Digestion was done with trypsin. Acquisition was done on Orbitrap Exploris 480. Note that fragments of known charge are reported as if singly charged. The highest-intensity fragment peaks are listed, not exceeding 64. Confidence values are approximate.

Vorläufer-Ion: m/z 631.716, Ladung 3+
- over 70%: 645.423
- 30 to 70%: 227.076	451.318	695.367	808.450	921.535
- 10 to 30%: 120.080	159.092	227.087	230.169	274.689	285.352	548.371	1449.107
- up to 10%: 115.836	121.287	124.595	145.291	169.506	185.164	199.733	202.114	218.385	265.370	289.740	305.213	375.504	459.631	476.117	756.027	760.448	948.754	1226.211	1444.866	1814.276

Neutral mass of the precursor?
In daltons, 1892.126, from (m/z − 1.00728) × 3.

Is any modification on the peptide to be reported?
Yes. To report: a TMTpro tag on the N-terminus and a TMTpro tag on K11.

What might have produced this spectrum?
[TMTpro]-QFDLIVLDPPK[TMTpro]
Estimated confidence: high

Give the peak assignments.
| m/z | ion |
|---|---|
| 120.080 | imm. F |
| 274.689 | y2++ |
| 305.213 | whole tag |
| 451.318 | y1 |
| 548.371 | y2 |
| 645.423 | y3 |
| 695.367 | b3 |
| 760.448 | y4 |
| 808.450 | b4 |
| 921.535 | b5 |

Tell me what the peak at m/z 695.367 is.
What appears at m/z 695.367 is b3, namely the first 3 residues (QFD), charge 1+.

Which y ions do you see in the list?
y1, y2, y3 and y4.

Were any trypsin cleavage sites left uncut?
Zero.

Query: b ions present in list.
b3, b4 and b5.